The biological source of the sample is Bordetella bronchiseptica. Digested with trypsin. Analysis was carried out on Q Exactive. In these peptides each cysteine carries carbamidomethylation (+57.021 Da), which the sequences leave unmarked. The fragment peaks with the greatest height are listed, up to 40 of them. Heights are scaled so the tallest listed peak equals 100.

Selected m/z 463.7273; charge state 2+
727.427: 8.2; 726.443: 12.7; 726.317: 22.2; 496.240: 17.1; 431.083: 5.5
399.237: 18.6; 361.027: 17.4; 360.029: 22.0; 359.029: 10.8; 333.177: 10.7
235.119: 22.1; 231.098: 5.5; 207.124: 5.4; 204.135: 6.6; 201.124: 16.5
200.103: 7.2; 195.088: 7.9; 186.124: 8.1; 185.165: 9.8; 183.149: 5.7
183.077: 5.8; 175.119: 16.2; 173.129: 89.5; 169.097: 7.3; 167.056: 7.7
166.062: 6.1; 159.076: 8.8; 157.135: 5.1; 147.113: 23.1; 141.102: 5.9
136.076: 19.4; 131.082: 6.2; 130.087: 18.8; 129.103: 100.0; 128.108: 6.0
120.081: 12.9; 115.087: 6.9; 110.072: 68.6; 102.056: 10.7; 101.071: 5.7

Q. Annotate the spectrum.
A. 147.113 is y1; 333.177 is y3; 496.240 is y4; 201.124 is b2; 129.103 is y1-H2O; 130.087 is y1-NH3; 173.129 is a2; 102.056 is immonium E; 136.076 is immonium Y

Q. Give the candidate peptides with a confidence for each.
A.
1. SLTEYGEK 98%

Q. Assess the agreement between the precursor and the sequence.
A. The computed m/z is 463.7269; the error is therefore +0.8 ppm.

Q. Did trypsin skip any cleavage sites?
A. No.

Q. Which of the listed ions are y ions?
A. y1, y3 and y4.

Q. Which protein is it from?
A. Chaperone protein DnaK (dnaK, Q7WGI4), residues 550 to 557.